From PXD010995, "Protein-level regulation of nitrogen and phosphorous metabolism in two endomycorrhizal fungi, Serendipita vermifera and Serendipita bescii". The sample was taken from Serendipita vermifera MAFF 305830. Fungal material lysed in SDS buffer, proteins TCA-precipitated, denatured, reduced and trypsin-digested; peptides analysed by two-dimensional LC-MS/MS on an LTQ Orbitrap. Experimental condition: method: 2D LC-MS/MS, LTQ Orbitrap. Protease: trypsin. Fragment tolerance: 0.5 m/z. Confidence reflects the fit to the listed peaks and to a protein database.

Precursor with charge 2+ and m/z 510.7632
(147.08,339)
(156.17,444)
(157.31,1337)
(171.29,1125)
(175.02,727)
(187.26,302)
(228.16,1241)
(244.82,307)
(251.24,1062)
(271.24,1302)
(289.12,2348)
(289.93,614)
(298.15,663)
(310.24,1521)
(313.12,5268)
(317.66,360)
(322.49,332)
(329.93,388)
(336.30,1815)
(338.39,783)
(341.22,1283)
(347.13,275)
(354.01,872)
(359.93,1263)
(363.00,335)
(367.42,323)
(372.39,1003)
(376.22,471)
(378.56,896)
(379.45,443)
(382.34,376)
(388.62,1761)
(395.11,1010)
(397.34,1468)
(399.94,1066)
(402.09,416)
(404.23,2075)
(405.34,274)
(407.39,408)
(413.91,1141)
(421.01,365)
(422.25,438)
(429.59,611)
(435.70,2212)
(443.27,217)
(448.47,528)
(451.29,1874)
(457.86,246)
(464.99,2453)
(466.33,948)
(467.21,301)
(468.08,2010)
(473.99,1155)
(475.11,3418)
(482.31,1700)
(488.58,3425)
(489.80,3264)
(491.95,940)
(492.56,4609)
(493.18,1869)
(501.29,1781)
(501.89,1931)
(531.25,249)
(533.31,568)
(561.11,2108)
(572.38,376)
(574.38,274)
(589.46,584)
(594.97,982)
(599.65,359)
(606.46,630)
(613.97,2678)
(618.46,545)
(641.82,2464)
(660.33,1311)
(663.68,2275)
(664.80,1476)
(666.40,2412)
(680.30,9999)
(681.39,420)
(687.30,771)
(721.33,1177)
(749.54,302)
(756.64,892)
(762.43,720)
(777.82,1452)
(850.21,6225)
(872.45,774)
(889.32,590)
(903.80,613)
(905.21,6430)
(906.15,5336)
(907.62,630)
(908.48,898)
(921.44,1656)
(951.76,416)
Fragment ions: 404.23 -> y3 +C[+57.0215]KP; 533.31 -> y4 +E; 680.30 -> y5 +F; 397.34 -> y6(2+) +L; 850.21 -> y7 +G; 171.29 -> b2 +IG; 228.16 -> b3 +G; 341.22 -> b4 +L; 905.21 -> b8; 501.89 -> p-H2O(2+); 405.34 -> y3 iso1; 681.39 -> y5 iso1
Possible sequences: {"IGGLFEC[+57.0215]KP": "confident, 99%"}
PTMs: carbamidomethylation on C7 | Calculated monoisotopic mass: 1019.5110 Da | Precursor mass error: +0.8 ppm | Matched intensity: 25% | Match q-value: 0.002 | From protein: Survival protein SurE-like phosphatase/nucleotidase domain-containing protein (M408DRAFT_327613, A0A0C2XR08) | Position in protein: 293-301 | Observed mass: 1019.512 Da | Residues the ladder does not order: I1-G2, C7-K8